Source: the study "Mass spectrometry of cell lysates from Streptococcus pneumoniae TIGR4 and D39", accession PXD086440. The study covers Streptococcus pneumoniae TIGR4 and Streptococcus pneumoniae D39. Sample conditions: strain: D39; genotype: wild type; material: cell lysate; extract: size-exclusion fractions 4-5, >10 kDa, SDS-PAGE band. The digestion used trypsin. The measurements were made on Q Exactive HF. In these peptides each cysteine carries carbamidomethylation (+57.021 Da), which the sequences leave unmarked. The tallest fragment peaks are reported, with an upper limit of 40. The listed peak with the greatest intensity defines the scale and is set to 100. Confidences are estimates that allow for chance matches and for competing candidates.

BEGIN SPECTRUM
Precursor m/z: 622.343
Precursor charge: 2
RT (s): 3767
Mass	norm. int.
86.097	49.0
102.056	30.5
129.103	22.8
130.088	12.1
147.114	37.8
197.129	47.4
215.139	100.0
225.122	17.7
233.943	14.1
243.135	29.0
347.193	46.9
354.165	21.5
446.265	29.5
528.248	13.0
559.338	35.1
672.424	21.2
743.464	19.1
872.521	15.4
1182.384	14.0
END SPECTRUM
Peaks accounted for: 86.10: Imm-L/I | 102.06: a1 | 129.10: y1-H2O | 130.09: y1-NH3 | 147.11: y1 | 215.14: a2 | 225.12: b2-H2O | 243.14: b2 | 347.19: y3 | 354.17: b3-H2O | 446.27: y4 | 559.34: y5 | 672.42: y6 | 743.46: y7 | 872.52: y8
Peptide: ELEEAILVAEK, very high, 99%
Calculated mass: 1242.6707 Da
Explained intensity: 85%
Protein's organism: Streptococcus pneumoniae
Observed mass: 1242.671 Da
Order taken from the database: E1-L2, A9-E10